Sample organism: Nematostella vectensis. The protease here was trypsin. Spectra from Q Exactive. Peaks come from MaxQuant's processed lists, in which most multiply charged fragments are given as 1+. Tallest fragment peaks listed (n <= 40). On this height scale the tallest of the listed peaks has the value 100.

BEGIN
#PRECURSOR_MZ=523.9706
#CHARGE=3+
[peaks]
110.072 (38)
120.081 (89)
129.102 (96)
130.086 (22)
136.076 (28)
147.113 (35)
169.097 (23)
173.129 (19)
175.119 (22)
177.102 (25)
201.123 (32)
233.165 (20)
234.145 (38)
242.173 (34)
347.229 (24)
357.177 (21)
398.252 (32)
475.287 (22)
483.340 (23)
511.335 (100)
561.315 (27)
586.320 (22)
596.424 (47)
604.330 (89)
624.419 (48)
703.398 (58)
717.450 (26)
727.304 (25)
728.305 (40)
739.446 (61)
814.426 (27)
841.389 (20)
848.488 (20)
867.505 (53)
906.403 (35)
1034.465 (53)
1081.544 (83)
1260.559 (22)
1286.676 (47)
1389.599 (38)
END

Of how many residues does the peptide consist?
Its length is 13 residues.

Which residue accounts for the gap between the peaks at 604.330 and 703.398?
They sit 99.068 apart, and that matches valine (V) (residue mass 99.068).

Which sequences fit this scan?
#1 IRQLLDQVEQISK	99%

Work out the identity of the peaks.
147.11: y1
234.15: y2
347.23: y3
475.29: y4
604.33: y5
703.40: y6
398.25: b3
511.34: b4
624.42: b5
739.45: b6
867.51: b7
129.10: y1-H2O
130.09: y1-NH3
586.32: y5-H2O
814.43: y7-NH3
483.34: a4
596.42: a5
357.18: int. LDQ

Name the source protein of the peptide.
GOLD domain-containing protein (NEMVEDRAFT_v1g171497, A7SK51), residues 150 to 162.

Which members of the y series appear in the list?
y1, y2, y3, y4, y5 and y6.

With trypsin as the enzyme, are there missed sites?
Missed cleavages: 1; C-terminal to R2.

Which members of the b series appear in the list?
b3, b4, b5, b6 and b7.